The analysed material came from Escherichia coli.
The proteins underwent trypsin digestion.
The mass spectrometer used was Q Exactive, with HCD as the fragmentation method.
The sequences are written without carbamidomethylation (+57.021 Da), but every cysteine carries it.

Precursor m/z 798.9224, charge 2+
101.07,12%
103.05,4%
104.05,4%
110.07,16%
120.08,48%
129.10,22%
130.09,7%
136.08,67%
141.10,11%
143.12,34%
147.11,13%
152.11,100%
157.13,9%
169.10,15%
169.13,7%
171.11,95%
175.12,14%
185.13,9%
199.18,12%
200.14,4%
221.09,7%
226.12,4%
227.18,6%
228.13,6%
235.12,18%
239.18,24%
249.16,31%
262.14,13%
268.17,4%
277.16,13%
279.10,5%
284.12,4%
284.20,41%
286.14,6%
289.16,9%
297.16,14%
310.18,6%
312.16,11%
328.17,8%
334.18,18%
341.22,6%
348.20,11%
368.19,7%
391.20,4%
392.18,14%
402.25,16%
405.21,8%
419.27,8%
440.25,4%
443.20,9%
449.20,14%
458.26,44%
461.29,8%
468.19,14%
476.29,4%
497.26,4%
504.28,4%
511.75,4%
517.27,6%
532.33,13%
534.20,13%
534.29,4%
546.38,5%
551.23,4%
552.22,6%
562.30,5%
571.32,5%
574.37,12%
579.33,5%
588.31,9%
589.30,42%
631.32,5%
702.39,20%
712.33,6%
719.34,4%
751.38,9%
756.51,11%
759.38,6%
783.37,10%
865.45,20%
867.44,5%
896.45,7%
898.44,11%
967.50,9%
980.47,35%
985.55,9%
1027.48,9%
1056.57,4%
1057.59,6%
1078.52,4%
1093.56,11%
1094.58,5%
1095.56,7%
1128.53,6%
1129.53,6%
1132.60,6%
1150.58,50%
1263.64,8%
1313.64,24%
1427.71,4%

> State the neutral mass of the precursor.
Take the m/z, subtract 1.00728, multiply what remains by 2, and you get 1595.830 Da.

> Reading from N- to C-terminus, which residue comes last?
Lysine (K)

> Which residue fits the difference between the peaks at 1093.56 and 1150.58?
With a residue mass of 57.02, glycine (G) matches the gap of 57.02.

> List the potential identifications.
VALYGIDYLMK[Crotonyl]DK (99%)

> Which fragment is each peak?
104.05,Imm-M
129.10,y(1)-H2O
130.09,y(1)-NH3
136.08,Imm-Y
143.12,a(2)
147.11,y(1)
171.11,b(2)
262.14,y(2)
284.20,b(3)
286.14,int GID
334.18,int LYG
392.18,int IDY
405.21,int ALYG
440.25,y(3)-H2O
443.20,int MK[Crotonyl]D
449.20,int YGID
458.26,y(3)
476.29,a(5)
504.28,b(5)
589.30,y(4)
702.39,y(5)
865.45,y(6)
980.47,y(7)
1093.56,y(8)
1150.58,y(9)
1313.64,y(10)

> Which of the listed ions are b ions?
b2, b3 and b5.

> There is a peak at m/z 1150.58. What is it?
The signal at m/z 1150.58 is annotated y(9): the last 9 residues (GIDYLMKDK), charge 1+.

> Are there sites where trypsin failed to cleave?
None present.